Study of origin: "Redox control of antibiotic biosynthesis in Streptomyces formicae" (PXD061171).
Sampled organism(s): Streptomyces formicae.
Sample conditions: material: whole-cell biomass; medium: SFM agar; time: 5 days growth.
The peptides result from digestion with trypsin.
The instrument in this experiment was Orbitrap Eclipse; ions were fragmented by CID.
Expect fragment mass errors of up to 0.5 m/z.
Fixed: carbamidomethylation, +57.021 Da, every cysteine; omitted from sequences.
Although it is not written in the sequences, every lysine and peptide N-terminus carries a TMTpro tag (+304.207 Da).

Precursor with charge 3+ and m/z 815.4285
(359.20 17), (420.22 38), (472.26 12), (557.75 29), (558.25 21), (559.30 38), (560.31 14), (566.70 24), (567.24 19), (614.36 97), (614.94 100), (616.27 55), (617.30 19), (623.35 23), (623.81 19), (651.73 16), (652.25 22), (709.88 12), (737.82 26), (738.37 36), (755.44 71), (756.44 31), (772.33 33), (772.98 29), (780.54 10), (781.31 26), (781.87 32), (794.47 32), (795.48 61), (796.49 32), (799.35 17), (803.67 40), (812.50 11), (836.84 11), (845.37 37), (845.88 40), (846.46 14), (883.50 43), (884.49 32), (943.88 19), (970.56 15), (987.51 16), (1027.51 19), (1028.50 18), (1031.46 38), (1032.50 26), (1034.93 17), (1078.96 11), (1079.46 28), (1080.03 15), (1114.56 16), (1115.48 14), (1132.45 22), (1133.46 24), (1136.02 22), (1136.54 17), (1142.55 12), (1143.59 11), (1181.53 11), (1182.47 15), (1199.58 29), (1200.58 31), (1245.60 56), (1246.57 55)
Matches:
* DPVGGDWTIGDGSAGPVSLALR: 99%
Precursor error: -1.3 ppm
Source protein: Branched-chain-amino-acid aminotransferase (KY5_0495, A0A291Q1W0)
Residues: 312-333
Protein's organism: Streptomyces formicae
Order not fixed by the main ion series: P2-V3, G4-W7, P16-V17
Explained peaks:
| m/z | ion |
|---|---|
| 755.44 | y7 |
| 1245.60 | b9 |
| 616.27 | b3 |
| 883.50 | y9 |
| 845.88 | b15^2 |
| 559.30 | y5 |
| 1031.46 | b7 |
| 420.22 | b1 |
| 772.33 | b13-18^2 |
| 781.87 | b13^2 |
| 756.44 | y7 isotope |
| 1199.58 | y13 |
| 1079.46 | b20^2 |
| 737.82 | b12^2 |
| 1032.50 | b7 isotope |
| 1136.02 | b21^2 |
| 1132.45 | b8 |
| 1027.51 | y11 |
| 943.88 | b17^2 |
| 617.30 | b3 isotope |
| 359.20 | y3 |
| 1114.56 | b8-18 |
| 970.56 | y10 |
| 560.31 | y5 isotope |
| 1115.48 | b8-18 isotope |
| 1142.55 | y12 |
| 472.26 | y4 |
| 812.50 | y8 |
| 1143.59 | y12 isotope |